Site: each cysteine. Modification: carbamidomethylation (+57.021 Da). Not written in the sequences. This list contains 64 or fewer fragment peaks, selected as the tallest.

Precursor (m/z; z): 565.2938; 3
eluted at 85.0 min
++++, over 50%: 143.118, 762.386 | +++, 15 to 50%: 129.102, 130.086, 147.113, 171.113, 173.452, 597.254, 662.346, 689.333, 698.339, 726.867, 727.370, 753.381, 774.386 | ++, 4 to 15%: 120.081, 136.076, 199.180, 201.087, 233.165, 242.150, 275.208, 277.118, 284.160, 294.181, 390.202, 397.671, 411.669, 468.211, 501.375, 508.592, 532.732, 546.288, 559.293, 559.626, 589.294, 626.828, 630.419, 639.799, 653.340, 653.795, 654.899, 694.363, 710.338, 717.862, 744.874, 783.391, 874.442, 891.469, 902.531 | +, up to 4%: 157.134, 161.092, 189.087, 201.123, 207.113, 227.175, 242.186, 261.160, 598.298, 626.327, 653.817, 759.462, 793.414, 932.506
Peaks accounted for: [(143.118, "a(2)"), (762.386, "y(13)^2+"), (129.102, "y(1)-H2O"), (753.381, "y(13)-H2O^2+"), (171.113, "b(2)"), (774.386, "b(14)^2+"), (727.370, "y(12)^2+ M+1"), (147.113, "y(1)"), (130.086, "y(1)-NH3"), (662.346, "y(11)^2+"), (726.867, "y(12)^2+"), (717.862, "y(12)-H2O^2+"), (242.150, "b(3)"), (546.288, "y(14)^3+"), (275.208, "y(2)"), (559.626, "prec-H2O^3+ M+1"), (653.340, "y(11)-H2O^2+"), (199.180, "internal-LL-CO"), (201.087, "internal-AE"), (630.419, "y(5)"), (559.293, "prec-H2O^3+"), (626.828, "y(10)^2+"), (508.592, "y(13)^3+"), (501.375, "y(4)"), (759.462, "y(6)"), (227.175, "internal-LL"), (242.186, "internal-LK")]
First choice: GLAEAVNELEELLKK and a calcium ion in place of two protons (+37.947 Da), position not fixed by the fragments, probability 90%
Source protein: Fumarate reductase flavoprotein subunit (frdA, A0AA86AJI6) | Precursor neutral mass: 1692.860 Da

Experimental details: Species in the dataset: Sulfurospirillum multivorans and Sulfurospirillum cavolei NBRC 109482. Sample details: material: cells; extract: crude extract, short SDS gel cleanup. Digested with trypsin. The spectra come from Orbitrap Fusion, and fragmentation was by HCD.